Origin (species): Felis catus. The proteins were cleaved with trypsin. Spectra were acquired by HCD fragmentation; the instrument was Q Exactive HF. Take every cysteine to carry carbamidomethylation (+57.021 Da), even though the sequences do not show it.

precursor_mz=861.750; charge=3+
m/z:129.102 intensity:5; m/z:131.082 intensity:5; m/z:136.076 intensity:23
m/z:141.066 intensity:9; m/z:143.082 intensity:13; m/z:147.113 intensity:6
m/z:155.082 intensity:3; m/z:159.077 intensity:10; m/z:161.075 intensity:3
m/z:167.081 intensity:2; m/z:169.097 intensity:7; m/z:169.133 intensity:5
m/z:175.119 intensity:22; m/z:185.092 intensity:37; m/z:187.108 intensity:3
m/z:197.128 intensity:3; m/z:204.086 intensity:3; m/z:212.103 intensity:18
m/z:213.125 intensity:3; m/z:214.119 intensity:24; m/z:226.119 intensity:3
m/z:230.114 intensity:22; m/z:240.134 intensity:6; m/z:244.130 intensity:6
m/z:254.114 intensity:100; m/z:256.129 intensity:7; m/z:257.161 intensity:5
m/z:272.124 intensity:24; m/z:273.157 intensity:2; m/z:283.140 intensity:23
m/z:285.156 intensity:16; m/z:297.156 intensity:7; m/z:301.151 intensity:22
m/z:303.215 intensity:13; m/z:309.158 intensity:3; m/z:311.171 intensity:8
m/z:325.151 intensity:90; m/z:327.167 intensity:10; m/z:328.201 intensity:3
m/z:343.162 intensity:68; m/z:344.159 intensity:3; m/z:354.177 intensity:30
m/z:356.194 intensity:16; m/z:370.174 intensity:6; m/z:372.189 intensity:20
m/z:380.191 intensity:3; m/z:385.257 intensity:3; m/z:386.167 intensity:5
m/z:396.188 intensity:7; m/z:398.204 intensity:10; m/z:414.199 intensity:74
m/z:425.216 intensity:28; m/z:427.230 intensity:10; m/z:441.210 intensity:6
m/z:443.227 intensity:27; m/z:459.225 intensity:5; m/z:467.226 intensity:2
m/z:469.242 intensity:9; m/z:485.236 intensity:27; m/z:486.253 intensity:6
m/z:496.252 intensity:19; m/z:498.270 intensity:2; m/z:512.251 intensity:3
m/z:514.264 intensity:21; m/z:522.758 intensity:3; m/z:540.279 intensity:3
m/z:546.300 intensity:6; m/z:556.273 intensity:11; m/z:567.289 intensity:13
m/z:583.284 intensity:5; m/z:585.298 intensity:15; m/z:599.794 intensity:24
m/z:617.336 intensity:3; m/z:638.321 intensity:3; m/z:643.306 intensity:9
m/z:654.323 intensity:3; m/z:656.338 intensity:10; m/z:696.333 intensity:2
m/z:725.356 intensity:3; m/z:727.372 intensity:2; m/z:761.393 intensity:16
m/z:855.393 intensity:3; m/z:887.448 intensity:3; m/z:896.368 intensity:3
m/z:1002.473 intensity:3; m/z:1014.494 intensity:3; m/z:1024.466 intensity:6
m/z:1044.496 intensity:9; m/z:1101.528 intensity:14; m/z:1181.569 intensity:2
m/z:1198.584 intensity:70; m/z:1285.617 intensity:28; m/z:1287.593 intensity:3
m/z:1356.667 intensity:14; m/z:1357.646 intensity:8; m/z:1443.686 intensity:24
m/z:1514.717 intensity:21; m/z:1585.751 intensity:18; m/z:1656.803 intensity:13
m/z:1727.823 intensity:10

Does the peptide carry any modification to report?
Yes. To report: acetylation on the N-terminus.

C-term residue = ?
That is arginine (R).

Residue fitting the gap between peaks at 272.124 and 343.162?
The two peaks differ by 71.038; this matches alanine (A), residue mass 71.037.

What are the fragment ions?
[(131.082, "internal AS-28"), (141.066, "internal AS-18"), (143.082, "internal AA"), (155.082, "internal PG"), (159.077, "internal AS"), (167.081, "b2-18"), (175.119, "y1"), (185.092, "b2"), (212.103, "internal GPG"), (214.119, "internal AAA"), (230.114, "internal ASA"), (244.130, "a3"), (254.114, "b3-18"), (256.129, "internal ASP"), (272.124, "b3"), (285.156, "internal AAAA"), (301.151, "internal ASAA"), (303.215, "y2"), (309.158, "internal PGPG"), (325.151, "b4-18"), (343.162, "b4"), (372.189, "internal GGEK"), (396.188, "b5-18"), (414.199, "b5"), (467.226, "b6-18"), (485.236, "b6"), (522.758, "y11(2+)"), (546.300, "y5"), (556.273, "b7"), (599.794, "y13(2+)"), (617.336, "y6"), (643.306, "b8"), (696.333, "b9-18"), (761.393, "y8"), (1014.494, "y24(2+)"), (1101.528, "y12"), (1198.584, "y13"), (1285.617, "y14"), (1443.686, "y16"), (1514.717, "y17"), (1585.751, "y18"), (1656.803, "y19"), (1727.823, "y20")]

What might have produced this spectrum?
[Acetyl]-AASAAAASAAAAAAASASPGPGEGSAGGEKR
Confidence: 0.99

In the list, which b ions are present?
b2, b3, b4, b5, b6, b7 and b8.

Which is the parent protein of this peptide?
Tripartite motif containing 28 (TRIM28, A0ABI8AP92), residues 2 to 32.

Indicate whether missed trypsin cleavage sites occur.
missed=1; after K30.